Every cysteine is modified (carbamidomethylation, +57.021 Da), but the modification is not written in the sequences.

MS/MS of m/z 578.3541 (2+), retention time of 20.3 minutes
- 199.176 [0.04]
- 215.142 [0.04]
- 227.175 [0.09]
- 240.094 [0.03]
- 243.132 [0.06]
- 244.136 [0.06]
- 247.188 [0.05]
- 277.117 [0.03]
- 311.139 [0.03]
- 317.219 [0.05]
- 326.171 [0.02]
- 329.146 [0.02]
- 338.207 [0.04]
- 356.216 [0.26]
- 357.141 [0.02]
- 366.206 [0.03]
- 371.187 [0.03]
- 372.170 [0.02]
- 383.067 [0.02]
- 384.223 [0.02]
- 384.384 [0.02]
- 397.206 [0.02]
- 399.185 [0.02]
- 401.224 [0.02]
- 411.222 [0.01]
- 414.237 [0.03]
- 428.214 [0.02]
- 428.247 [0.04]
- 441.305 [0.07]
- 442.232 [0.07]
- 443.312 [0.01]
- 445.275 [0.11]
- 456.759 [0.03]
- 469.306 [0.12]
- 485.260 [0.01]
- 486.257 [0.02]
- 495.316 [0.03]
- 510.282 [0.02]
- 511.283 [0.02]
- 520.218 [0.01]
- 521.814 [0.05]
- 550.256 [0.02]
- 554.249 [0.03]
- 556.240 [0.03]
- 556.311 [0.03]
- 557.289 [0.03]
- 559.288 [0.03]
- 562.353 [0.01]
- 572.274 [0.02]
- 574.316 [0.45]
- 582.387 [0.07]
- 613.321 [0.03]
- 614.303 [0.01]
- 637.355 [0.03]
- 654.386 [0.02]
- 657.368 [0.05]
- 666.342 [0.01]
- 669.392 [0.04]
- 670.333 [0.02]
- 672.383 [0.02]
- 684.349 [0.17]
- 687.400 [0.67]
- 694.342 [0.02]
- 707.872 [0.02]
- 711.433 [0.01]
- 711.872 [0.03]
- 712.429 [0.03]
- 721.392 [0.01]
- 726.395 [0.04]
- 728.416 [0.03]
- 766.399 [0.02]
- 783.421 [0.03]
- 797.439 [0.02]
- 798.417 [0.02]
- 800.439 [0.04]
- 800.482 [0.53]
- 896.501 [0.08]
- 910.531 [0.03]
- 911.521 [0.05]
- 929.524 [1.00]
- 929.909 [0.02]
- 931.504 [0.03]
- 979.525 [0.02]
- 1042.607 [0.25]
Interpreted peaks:
317.219 y3 +AVK
445.275 y4 +Q
574.316 y5 +E
687.400 y6 +I
800.482 y7 +I
929.524 y8 +E
1042.607 y9 +L
521.814 y9++
227.175 b2 +IL
356.216 b3 +E
469.306 b4 +I
582.387 b5 +I
711.433 b6 +E
910.531 b8 +QA
428.247 y4-NH3
556.311 y5-H2O
557.289 y5-NH3
669.392 y6-H2O
911.521 y8-H2O
456.759 y8-NH3++
338.207 b3-H2O
441.305 a4
243.132 int. LE
329.146 int. EQA
428.214 int. EQAV
485.260 int. EIIE
Proposed sequence: ILEIIEQAVK (confident, 99%)
Modified residues: none
Formula: C53H94N12O16
Theoretical neutral mass: 1154.6911 Da
Error: +2.2 ppm
Matched intensity: 71%
Bond coverage: 8 of 9
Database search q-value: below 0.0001
Source protein: SAGA complex/transcription factor TFIID complex subunit TAF6 (TAF6, P53040)
Residues: 45-54
Protein's organism: Saccharomyces cerevisiae
Measured neutral mass: 1154.694 Da
Stretches of unproven order: V9-K10

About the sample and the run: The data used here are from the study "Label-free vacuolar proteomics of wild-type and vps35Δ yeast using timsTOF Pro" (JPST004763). The sample analysed here came from Saccharomyces cerevisiae. Isolated vacuoles digested with the iST kit; label-free DDA-PASEF on a timsTOF Pro; searched against UniProt yeast with PEAKS Studio X at 1% FDR. Sample conditions: strain: BY4741; material: isolated vacuoles; genotype: vps35 deletion; time: stationary phase. Digestion was done with trypsin. The instrument was timsTOF Pro.